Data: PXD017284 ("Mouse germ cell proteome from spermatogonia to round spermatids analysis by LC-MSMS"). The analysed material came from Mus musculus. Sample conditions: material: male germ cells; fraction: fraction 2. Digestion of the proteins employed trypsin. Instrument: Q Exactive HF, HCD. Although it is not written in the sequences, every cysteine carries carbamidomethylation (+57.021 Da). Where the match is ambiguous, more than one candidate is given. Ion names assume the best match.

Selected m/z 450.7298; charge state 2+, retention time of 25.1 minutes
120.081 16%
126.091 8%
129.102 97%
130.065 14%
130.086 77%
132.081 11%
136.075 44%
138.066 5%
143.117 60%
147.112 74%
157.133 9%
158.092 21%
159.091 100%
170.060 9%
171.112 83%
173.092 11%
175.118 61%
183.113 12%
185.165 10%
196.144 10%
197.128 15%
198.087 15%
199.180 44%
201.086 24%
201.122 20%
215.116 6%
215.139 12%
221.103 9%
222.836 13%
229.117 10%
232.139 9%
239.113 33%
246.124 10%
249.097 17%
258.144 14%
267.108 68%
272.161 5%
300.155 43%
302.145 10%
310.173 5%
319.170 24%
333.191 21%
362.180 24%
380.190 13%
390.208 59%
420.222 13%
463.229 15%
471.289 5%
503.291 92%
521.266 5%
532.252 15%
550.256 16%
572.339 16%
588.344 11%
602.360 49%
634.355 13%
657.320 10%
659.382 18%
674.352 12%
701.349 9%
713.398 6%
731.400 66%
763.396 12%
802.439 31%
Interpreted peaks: 147.112 y1 +K; 333.191 y2 +W; 420.222 y3 +S; 521.266 y4 +T; 634.355 y5 +L; 763.396 y6 +E; 267.108 b2 +HE; 380.190 b3 +L; 129.102 y1-H2O; 130.086 y1-NH3; 249.097 b2-H2O; 362.180 b3-H2O; 463.229 b4-H2O; 550.256 b5-H2O; 239.113 a2; 159.091 W immonium
Proposed sequence: HELTSWK
Confidence in the match: very high
Other contenders: none
Mods: none; Formula: C41H61N11O12; Calculated monoisotopic mass: 899.4501 Da; Explained intensity: 36%; Bond coverage: 6 of 6; From protein: Cotranscriptional regulator ARB2A (Arb2a, Q3TNH5); Position in protein: 375-381; Protein's organism: Mus musculus; Measured neutral mass: 899.445 Da
Probable second peptide in the scan: VAEVLASGR (2+), giving 171.112 b2; 175.118 y1; 232.139 y2; 300.155 b3; 319.170 y3; 390.208 y4; 503.291 y5; 602.360 y6; 731.400 y7; 802.439 y8